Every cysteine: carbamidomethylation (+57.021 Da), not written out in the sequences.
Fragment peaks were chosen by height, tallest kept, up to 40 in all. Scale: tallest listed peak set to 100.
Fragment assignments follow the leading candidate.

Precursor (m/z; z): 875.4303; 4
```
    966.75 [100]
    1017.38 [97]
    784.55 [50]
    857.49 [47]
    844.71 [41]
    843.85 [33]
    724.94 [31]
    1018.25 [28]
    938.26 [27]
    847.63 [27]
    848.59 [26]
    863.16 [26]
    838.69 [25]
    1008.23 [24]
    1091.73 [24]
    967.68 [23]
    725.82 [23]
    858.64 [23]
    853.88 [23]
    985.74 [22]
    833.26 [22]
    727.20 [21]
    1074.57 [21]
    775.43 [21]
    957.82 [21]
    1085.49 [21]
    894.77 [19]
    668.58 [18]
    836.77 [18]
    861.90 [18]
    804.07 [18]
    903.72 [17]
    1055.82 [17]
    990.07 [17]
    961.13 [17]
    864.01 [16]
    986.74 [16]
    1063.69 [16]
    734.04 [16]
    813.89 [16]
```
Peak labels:
y16 2+: 894.77
y17 2+: 938.26
y18 2+: 966.75
y19 2+: 1017.38
b14 2+: 784.55
Best hit: VEGDTCSLNEFTITGSTYAPIGEVQKDDKPVK, 0.90
Calculated mass: 3497.6872 Da; Share of listed intensity explained: 27%; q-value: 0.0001; Precursor neutral mass: 3497.692 Da

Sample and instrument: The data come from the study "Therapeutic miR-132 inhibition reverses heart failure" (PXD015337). The sample derives from Rattus norvegicus. Sample conditions: material: neonatal rat cardiomyocytes, membrane protein fraction. Proteolysis: trypsin. Spectra were acquired on Orbitrap Fusion Lumos. Fragment masses are of low resolution, good to about 0.5 m/z.